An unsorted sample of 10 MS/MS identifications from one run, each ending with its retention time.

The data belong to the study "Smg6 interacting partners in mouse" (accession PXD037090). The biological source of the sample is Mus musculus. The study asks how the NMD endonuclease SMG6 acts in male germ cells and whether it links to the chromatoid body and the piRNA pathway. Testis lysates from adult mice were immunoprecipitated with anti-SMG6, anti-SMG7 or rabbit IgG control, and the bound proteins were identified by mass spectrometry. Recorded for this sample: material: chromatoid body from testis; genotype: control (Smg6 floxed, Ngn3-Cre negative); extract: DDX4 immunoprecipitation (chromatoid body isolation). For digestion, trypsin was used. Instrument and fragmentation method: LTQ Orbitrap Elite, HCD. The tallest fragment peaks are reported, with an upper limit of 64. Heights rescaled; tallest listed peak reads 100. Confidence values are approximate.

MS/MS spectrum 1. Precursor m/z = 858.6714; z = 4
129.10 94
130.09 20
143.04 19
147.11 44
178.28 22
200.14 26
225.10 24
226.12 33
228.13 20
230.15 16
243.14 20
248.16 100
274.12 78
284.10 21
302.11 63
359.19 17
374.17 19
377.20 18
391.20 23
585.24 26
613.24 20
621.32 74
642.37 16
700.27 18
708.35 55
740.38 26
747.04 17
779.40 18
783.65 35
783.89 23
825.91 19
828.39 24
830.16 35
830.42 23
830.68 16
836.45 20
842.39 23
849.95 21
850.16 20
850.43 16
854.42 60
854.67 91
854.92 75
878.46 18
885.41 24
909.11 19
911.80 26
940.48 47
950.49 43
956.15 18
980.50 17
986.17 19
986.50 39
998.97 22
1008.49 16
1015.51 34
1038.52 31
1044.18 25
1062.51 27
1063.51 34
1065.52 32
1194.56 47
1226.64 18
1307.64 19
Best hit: DWSSHSTIC(+57.02)RPVQQSLNKLEDNKSPFETK (secure)
Annotated peaks:
129.10 94 y1-H2O+
130.09 20 y1-NH3+
143.04 19 ?
147.11 44 y1+
178.28 22 ?
200.14 26 int(VQ-CO)
225.10 24 int(SH)
226.12 33 ?
228.13 20 int(VQ)
230.15 16 y2-H2O+
243.14 20 int(NK)
248.16 100 y2+
274.12 78 a2+
284.10 21 b2-H2O+
302.11 63 b2+
359.19 17 y3-H2O+
374.17 19 int(PFE)
377.20 18 y3+
391.20 23 ?
585.24 26 a5+
613.24 20 b5+
621.32 74 y5+
642.37 16 ?
700.27 18 b6+
708.35 55 y6+
740.38 26 ?
747.04 17 ?
779.40 18 ?
783.65 35 ?
783.89 23 ?
825.91 19 ?
828.39 24 ?
830.16 35 ?
830.42 23 ?
830.68 16 ?
836.45 20 y7+
842.39 23 ?
849.95 21 ?
850.16 20 ?
850.43 16 ?
854.42 60 parent-NH3++++
854.67 91 parent-NH3++++ isotope
854.92 75 parent-NH3++++ 2nd isotope
878.46 18 ?
885.41 24 b15++
909.11 19 ?
911.80 26 ?
940.48 47 y24+++
950.49 43 y8+
956.15 18 ?
980.50 17 ?
986.17 19 y25+++
986.50 39 y25+++ isotope
998.97 22 b17++
1008.49 16 ?
1015.51 34 ?
1038.52 31 ?
1044.18 25 y27+++
1062.51 27 ?
1063.51 34 ?
1065.52 32 y9+
1194.56 47 y10+
1226.64 18 ?
1307.64 19 y11+
Recorded at 20.0 min

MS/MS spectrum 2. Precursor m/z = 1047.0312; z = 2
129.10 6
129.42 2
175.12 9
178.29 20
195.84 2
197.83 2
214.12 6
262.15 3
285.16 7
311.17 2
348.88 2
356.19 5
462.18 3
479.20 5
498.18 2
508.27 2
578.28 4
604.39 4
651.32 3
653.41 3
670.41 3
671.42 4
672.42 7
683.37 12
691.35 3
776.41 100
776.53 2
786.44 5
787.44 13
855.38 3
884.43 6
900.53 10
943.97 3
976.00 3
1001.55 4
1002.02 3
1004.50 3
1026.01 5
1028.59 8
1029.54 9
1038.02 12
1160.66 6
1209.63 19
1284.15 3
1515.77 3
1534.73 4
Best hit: AAAAAADGERPGPGPLLVGC(+57.02)SR (secure)
Annotated peaks:
129.10 6 ?
129.42 2 ?
175.12 9 y1+
178.29 20 ?
195.84 2 ?
197.83 2 ?
214.12 6 b3+
262.15 3 y2+
285.16 7 b4+
311.17 2 ?
348.88 2 ?
356.19 5 b5+
462.18 3 y4-NH3+
479.20 5 y4+
498.18 2 ?
508.27 2 ?
578.28 4 y5+
604.39 4 ?
651.32 3 ?
653.41 3 ?
670.41 3 ?
671.42 4 ?
672.42 7 ?
683.37 12 y13++
691.35 3 y6+
776.41 100 y15++
776.53 2 ?
786.44 5 y7-H2O+
787.44 13 ?
855.38 3 ?
884.43 6 b10+
900.53 10 ?
943.97 3 ?
976.00 3 y20++
1001.55 4 ?
1002.02 3 ?
1004.50 3 ?
1026.01 5 ?
1028.59 8 ?
1029.54 9 ?
1038.02 12 parent-H2O++
1160.66 6 ?
1209.63 19 y12+
1284.15 3 ?
1515.77 3 b17+
1534.73 4 ?
Recorded at 14.8 min

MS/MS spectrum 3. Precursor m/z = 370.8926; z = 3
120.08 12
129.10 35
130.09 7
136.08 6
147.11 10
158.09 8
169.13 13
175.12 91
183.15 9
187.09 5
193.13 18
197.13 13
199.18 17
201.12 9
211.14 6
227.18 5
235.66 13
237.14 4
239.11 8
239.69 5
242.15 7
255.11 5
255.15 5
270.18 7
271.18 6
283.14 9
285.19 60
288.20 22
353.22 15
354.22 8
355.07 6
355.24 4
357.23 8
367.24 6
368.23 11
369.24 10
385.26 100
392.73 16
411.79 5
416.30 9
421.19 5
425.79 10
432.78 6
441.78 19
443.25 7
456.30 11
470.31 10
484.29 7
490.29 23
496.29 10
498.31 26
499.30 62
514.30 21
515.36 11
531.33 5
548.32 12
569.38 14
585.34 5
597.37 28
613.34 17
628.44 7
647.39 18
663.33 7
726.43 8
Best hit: LDRLVEPLR (secure)
Annotated peaks:
120.08 12 ?
129.10 35 ?
130.09 7 ?
136.08 6 ?
147.11 10 ?
158.09 8 y1-NH3+
169.13 13 ?
175.12 91 y1+
183.15 9 int(PL-CO)
187.09 5 ?
193.13 18 y3++
197.13 13 ?
199.18 17 ?
201.12 9 a2+
211.14 6 int(PL)
227.18 5 ?
235.66 13 ?
237.14 4 ?
239.11 8 ?
239.69 5 ?
242.15 7 ?
255.11 5 ?
255.15 5 ?
270.18 7 ?
271.18 6 y2-NH3+
283.14 9 ?
285.19 60 ?
288.20 22 y2+
353.22 15 ?
354.22 8 ?
355.07 6 ?
355.24 4 ?
357.23 8 a3+
367.24 6 y3-H2O+
368.23 11 y3-NH3+
369.24 10 ?
385.26 100 y3+
392.73 16 ?
411.79 5 ?
416.30 9 ?
421.19 5 ?
425.79 10 ?
432.78 6 y7-H2O++
441.78 19 y7++
443.25 7 ?
456.30 11 ?
470.31 10 a4+
484.29 7 int(DRLV)
490.29 23 y8-H2O++
496.29 10 y4-H2O+
498.31 26 b4+
499.30 62 y8++
514.30 21 y4+
515.36 11 ?
531.33 5 ?
548.32 12 ?
569.38 14 a5+
585.34 5 ?
597.37 28 b5+
613.34 17 ?
628.44 7 ?
647.39 18 ?
663.33 7 ?
726.43 8 ?
Recorded at 13.5 min

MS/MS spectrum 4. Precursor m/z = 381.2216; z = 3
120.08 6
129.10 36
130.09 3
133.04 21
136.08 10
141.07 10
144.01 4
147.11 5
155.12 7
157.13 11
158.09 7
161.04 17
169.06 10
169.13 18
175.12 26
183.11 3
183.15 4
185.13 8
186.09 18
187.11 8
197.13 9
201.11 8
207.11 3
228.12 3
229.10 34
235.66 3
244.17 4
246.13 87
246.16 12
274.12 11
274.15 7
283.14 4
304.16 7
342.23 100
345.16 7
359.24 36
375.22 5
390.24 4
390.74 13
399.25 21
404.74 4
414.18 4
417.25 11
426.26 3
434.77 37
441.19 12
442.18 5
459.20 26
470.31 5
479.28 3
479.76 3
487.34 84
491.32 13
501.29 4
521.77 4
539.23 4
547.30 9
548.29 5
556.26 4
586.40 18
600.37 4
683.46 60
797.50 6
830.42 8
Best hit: C(+57.02)IANPVKLAR (secure)
Annotated peaks:
120.08 6 ?
129.10 36 ?
130.09 3 ?
133.04 21 a1+
136.08 10 ?
141.07 10 ?
144.01 4 ?
147.11 5 ?
155.12 7 ?
157.13 11 int(IA-CO)
158.09 7 y1-NH3+
161.04 17 ?
169.06 10 ?
169.13 18 int(PV-CO)
175.12 26 y1+
183.11 3 ?
183.15 4 ?
185.13 8 int(IA)
186.09 18 int(AN)
187.11 8 ?
197.13 9 int(PV)
201.11 8 ?
207.11 3 ?
228.12 3 ?
229.10 34 ?
235.66 3 y4-NH3++
244.17 4 y4++
246.13 87 a2+
246.16 12 y2+
274.12 11 b2+
274.15 7 ?
283.14 4 int(ANP)
304.16 7 ?
342.23 100 y6++
345.16 7 b3+
359.24 36 y3+
375.22 5 parent-H2O+++
390.24 4 ?
390.74 13 y7-NH3++
399.25 21 y7++
404.74 4 ?
414.18 4 ?
417.25 11 ?
426.26 3 y8-NH3++
434.77 37 y8++
441.19 12 b4-H2O+
442.18 5 ?
459.20 26 b4+
470.31 5 y4-NH3+
479.28 3 ?
479.76 3 ?
487.34 84 y4+
491.32 13 y9++
501.29 4 ?
521.77 4 ?
539.23 4 b5-NH3+
547.30 9 ?
548.29 5 ?
556.26 4 b5+
586.40 18 y5+
600.37 4 ?
683.46 60 y6+
797.50 6 y7+
830.42 8 ?
Recorded at 11.8 min

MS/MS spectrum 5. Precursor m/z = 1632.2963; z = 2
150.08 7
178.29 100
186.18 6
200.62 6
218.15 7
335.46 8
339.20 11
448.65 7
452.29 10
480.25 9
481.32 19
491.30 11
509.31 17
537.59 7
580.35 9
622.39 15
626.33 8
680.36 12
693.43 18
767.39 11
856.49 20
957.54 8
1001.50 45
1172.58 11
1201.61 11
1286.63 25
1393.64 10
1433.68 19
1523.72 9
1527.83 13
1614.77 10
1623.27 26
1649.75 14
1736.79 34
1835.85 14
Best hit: GPLAGILAYTEDQVVSTDFNGNPHSSIFDAK (secure)
Annotated peaks:
150.08 7 ?
178.29 100 ?
186.18 6 ?
200.62 6 ?
218.15 7 y2+
335.46 8 ?
339.20 11 b4+
448.65 7 ?
452.29 10 int(PLAGI)
480.25 9 y4+
481.32 19 a6+
491.30 11 b6-H2O+
509.31 17 b6+
537.59 7 ?
580.35 9 ?
622.39 15 b7+
626.33 8 ?
680.36 12 y6+
693.43 18 b8+
767.39 11 y7+
856.49 20 b9+
957.54 8 b10+
1001.50 45 y9+
1172.58 11 y11+
1201.61 11 b12+
1286.63 25 y12+
1393.64 10 ?
1433.68 19 y13+
1523.72 9 b29++
1527.83 13 b15+
1614.77 10 ?
1623.27 26 parent-H2O++
1649.75 14 y15+
1736.79 34 y16+
1835.85 14 y17+
Recorded at 32.6 min

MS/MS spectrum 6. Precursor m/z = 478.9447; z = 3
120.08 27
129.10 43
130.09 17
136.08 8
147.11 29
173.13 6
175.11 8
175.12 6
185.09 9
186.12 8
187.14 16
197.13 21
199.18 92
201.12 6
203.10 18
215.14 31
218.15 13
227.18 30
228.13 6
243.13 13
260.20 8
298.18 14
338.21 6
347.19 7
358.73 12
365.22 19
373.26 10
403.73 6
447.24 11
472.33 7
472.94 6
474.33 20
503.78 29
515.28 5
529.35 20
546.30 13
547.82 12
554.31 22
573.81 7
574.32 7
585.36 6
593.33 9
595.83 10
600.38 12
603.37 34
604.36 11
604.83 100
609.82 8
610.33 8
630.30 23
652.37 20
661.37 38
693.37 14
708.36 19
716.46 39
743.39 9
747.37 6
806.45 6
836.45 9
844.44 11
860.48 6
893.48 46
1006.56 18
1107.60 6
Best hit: LLTTIGKDLDFAK (secure)
Annotated peaks:
120.08 27 immonium F
129.10 43 y1-H2O+
130.09 17 y1-NH3+
136.08 8 ?
147.11 29 y1+
173.13 6 ?
175.11 8 int(TT-CO)
175.12 6 ?
185.09 9 int(TT-H2O)
186.12 8 int(GK)
187.14 16 int(LT-CO)
197.13 21 int(LT-H2O)
199.18 92 a2+
201.12 6 y2-NH3+
203.10 18 int(TT)
215.14 31 int(LT)
218.15 13 y2+
227.18 30 b2+
228.13 6 ?
243.13 13 ?
260.20 8 ?
298.18 14 ?
338.21 6 ?
347.19 7 ?
358.73 12 ?
365.22 19 y3+
373.26 10 ?
403.73 6 ?
447.24 11 y8++
472.33 7 ?
472.94 6 parent-H2O+++
474.33 20 ?
503.78 29 y9++
515.28 5 ?
529.35 20 ?
546.30 13 ?
547.82 12 ?
554.31 22 y10++
573.81 7 ?
574.32 7 ?
585.36 6 ?
593.33 9 y5+
595.83 10 y11-H2O++
600.38 12 ?
603.37 34 ?
604.36 11 ?
604.83 100 y11++
609.82 8 ?
610.33 8 ?
630.30 23 ?
652.37 20 y12-H2O++
661.37 38 y12++
693.37 14 ?
708.36 19 y6+
716.46 39 ?
743.39 9 ?
747.37 6 ?
806.45 6 ?
836.45 9 y7+
844.44 11 ?
860.48 6 ?
893.48 46 y8+
1006.56 18 y9+
1107.60 6 y10+
Recorded at 21.1 min

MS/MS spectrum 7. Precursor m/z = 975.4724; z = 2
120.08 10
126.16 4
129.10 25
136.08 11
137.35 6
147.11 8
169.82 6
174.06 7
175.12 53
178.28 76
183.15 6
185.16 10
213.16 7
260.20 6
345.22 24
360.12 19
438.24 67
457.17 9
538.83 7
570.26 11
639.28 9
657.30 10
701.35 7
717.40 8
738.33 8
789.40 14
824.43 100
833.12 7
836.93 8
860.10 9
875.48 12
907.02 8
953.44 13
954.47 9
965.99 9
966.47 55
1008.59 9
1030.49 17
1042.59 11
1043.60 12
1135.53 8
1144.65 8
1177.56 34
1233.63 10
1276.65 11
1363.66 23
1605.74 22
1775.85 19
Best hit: (+42.01)-MEGPLSVFGDRSTGEAVR (secure)
Annotated peaks:
120.08 10 immonium F
126.16 4 ?
129.10 25 ?
136.08 11 ?
137.35 6 ?
147.11 8 ?
169.82 6 ?
174.06 7 b1+
175.12 53 y1+
178.28 76 ?
183.15 6 ?
185.16 10 ?
213.16 7 ?
260.20 6 ?
345.22 24 y3+
360.12 19 b3+
438.24 67 ?
457.17 9 b4+
538.83 7 ?
570.26 11 b5+
639.28 9 b6-H2O+
657.30 10 b6+
701.35 7 y7-H2O+
717.40 8 ?
738.33 8 ?
789.40 14 ?
824.43 100 y16++
833.12 7 ?
836.93 8 ?
860.10 9 ?
875.48 12 y8+
907.02 8 ?
953.44 13 ?
954.47 9 ?
965.99 9 ?
966.47 55 parent-H2O++
1008.59 9 ?
1030.49 17 y10-NH3+
1042.59 11 ?
1043.60 12 ?
1135.53 8 ?
1144.65 8 ?
1177.56 34 y11-NH3+
1233.63 10 ?
1276.65 11 y12-NH3+
1363.66 23 y13-NH3+
1605.74 22 b15+
1775.85 19 b17+
Recorded at 26.8 min

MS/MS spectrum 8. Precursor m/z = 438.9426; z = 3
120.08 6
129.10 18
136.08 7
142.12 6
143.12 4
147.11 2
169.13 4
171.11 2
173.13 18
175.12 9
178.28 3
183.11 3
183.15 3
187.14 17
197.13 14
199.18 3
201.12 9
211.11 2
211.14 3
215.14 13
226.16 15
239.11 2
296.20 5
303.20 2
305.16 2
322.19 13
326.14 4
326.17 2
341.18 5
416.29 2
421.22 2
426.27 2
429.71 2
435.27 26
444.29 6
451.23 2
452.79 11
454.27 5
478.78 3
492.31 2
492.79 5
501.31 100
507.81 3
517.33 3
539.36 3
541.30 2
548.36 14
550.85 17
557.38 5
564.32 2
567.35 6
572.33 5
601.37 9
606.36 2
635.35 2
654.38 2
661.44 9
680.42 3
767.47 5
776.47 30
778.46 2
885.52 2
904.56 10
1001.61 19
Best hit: ITVPKDLLIFR (secure)
Annotated peaks:
120.08 6 immonium F
129.10 18 ?
136.08 7 ?
142.12 6 ?
143.12 4 ?
147.11 2 ?
169.13 4 ?
171.11 2 ?
173.13 18 int(TV-CO)
175.12 9 y1+
178.28 3 ?
183.11 3 int(TV-H2O)
183.15 3 ?
187.14 17 a2+
197.13 14 b2-H2O+
199.18 3 ?
201.12 9 int(TV)
211.11 2 ?
211.14 3 ?
215.14 13 b2+
226.16 15 int(PK)
239.11 2 ?
296.20 5 b3-H2O+
303.20 2 ?
305.16 2 y2-NH3+
322.19 13 y2+
326.14 4 ?
326.17 2 ?
341.18 5 int(PKD)
416.29 2 ?
421.22 2 ?
426.27 2 int(TVPK)
429.71 2 ?
435.27 26 y3+
444.29 6 ?
451.23 2 ?
452.79 11 y7++
454.27 5 int(PKDL)
478.78 3 ?
492.31 2 y8-H2O++
492.79 5 ?
501.31 100 y8++
507.81 3 ?
517.33 3 ?
539.36 3 b5+
541.30 2 ?
548.36 14 y4+
550.85 17 y9++
557.38 5 ?
564.32 2 ?
567.35 6 int(PKDLL)
572.33 5 ?
601.37 9 y10++
606.36 2 ?
635.35 2 ?
654.38 2 b6+
661.44 9 y5+
680.42 3 ?
767.47 5 b7+
776.47 30 y6+
778.46 2 ?
885.52 2 ?
904.56 10 y7+
1001.61 19 y8+
Recorded at 25.3 min

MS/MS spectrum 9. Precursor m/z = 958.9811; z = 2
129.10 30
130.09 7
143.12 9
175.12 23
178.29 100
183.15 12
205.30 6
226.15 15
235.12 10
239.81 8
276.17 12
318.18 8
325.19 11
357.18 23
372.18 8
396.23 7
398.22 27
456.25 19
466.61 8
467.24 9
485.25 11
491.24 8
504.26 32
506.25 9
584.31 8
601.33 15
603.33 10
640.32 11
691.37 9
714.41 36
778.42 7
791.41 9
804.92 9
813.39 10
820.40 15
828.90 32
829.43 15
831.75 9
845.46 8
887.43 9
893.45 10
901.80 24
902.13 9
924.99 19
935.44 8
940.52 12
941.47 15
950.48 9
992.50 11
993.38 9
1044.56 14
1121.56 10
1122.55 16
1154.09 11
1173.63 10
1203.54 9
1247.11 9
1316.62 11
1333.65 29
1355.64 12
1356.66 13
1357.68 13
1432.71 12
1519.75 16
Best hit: LFHSVC(+57.02)ESKDLPETVR (secure)
Annotated peaks:
129.10 30 ?
130.09 7 ?
143.12 9 ?
175.12 23 y1+
178.29 100 ?
183.15 12 ?
205.30 6 ?
226.15 15 ?
235.12 10 ?
239.81 8 ?
276.17 12 ?
318.18 8 ?
325.19 11 ?
357.18 23 ?
372.18 8 ?
396.23 7 ?
398.22 27 b3+
456.25 19 ?
466.61 8 ?
467.24 9 b4-H2O+
485.25 11 b4+
491.24 8 ?
504.26 32 ?
506.25 9 ?
584.31 8 b5+
601.33 15 y5+
603.33 10 ?
640.32 11 ?
691.37 9 ?
714.41 36 y6+
778.42 7 ?
791.41 9 ?
804.92 9 ?
813.39 10 b14-H2O++
820.40 15 y14-NH3++
828.90 32 y14++
829.43 15 y7+
831.75 9 ?
845.46 8 ?
887.43 9 ?
893.45 10 y15-H2O++
901.80 24 ?
902.13 9 ?
924.99 19 ?
935.44 8 ?
940.52 12 y8-NH3+
941.47 15 ?
950.48 9 parent-NH3++
992.50 11 ?
993.38 9 ?
1044.56 14 y9+
1121.56 10 ?
1122.55 16 ?
1154.09 11 ?
1173.63 10 y10+
1203.54 9 b10+
1247.11 9 ?
1316.62 11 b11+
1333.65 29 y11+
1355.64 12 ?
1356.66 13 ?
1357.68 13 ?
1432.71 12 y12+
1519.75 16 y13+
Recorded at 13.8 min

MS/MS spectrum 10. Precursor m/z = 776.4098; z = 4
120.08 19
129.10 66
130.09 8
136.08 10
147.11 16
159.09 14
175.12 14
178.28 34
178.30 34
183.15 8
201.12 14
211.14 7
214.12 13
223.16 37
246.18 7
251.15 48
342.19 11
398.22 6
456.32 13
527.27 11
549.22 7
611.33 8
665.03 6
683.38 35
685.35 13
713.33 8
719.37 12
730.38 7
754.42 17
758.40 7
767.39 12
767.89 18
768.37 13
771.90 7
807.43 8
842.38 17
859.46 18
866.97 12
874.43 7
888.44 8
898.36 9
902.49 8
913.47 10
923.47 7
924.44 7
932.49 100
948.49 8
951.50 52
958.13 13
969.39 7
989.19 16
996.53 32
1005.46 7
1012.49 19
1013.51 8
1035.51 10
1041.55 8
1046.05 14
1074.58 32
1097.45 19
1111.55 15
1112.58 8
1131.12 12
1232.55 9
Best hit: HLFEWELGVKPC(+57.02)ERPVLVTEPSLNPR (secure)
Annotated peaks:
120.08 19 immonium F
129.10 66 ?
130.09 8 ?
136.08 10 ?
147.11 16 ?
159.09 14 immonium W
175.12 14 y1+
178.28 34 ?
178.30 34 ?
183.15 8 ?
201.12 14 int(VT)
211.14 7 ?
214.12 13 ?
223.16 37 a2+
246.18 7 ?
251.15 48 b2+
342.19 11 y6++
398.22 6 b3+
456.32 13 ?
527.27 11 b4+
549.22 7 ?
611.33 8 b10-H2O++
665.03 6 ?
683.38 35 y6+
685.35 13 a5+
713.33 8 b5+
719.37 12 ?
730.38 7 ?
754.42 17 y20+++
758.40 7 ?
767.39 12 ?
767.89 18 ?
768.37 13 ?
771.90 7 parent-H2O++++
807.43 8 b20+++
842.38 17 b6+
859.46 18 y22+++
866.97 12 ?
874.43 7 ?
888.44 8 ?
898.36 9 ?
902.49 8 y23+++
913.47 10 y8+
923.47 7 y16-H2O++
924.44 7 ?
932.49 100 y16++
948.49 8 ?
951.50 52 y24+++
958.13 13 ?
969.39 7 ?
989.19 16 y25+++
996.53 32 y17++
1005.46 7 ?
1012.49 19 b8+
1013.51 8 ?
1035.51 10 ?
1041.55 8 ?
1046.05 14 b17++
1074.58 32 y19++
1097.45 19 ?
1111.55 15 b9+
1112.58 8 ?
1131.12 12 y20++
1232.55 9 ?
Recorded at 23.7 min